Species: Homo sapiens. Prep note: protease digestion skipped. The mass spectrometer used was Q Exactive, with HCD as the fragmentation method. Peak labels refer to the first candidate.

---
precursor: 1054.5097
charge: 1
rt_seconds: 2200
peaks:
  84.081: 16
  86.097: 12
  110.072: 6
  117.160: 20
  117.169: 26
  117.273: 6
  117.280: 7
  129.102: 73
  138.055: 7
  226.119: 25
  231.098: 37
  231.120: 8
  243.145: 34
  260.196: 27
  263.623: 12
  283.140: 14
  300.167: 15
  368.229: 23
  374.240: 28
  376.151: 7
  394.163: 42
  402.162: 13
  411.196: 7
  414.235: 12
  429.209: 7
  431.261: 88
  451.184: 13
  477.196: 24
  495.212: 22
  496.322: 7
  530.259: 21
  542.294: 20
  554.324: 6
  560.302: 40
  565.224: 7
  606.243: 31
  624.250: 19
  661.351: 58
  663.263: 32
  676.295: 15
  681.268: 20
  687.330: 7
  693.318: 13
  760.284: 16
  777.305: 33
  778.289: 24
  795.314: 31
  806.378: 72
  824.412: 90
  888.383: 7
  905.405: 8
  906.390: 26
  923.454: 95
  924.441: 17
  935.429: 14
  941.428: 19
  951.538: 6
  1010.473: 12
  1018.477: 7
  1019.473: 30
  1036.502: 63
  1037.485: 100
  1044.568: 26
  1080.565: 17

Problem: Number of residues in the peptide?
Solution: A total of 9 residues.

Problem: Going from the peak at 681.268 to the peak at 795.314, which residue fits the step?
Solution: Taking the difference yields 114.046, in agreement with asparagine (N), residue mass 114.043.

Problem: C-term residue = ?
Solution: L/I (leucine or isoleucine).

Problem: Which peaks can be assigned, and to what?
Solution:
y2: 260.196
y3: 374.240
y4: 431.261
y5: 560.302
y6: 661.351
y7: 824.412
b2: 231.098
b3: 394.163
b4: 495.212
b5: 624.250
b6: 681.268
b7: 795.314
y4-NH3: 414.235
y5-H2O: 542.294
b4-H2O: 477.196
b5-H2O: 606.243
b6-H2O: 663.263
b7-H2O: 777.305
b7-NH3: 778.289
b8-H2O: 905.405
b8-NH3: 906.390
p-H2O: 1036.502
p-NH3: 1037.485
internal-NK: 243.145
internal-GNK: 300.167
internal-TEGN: 402.162
internal-EGNK: 429.209
internal-YTEG: 451.184
immonium K-NH3: 84.081
immonium L/I: 86.097

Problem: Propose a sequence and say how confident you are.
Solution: TEYTEGNKL, confident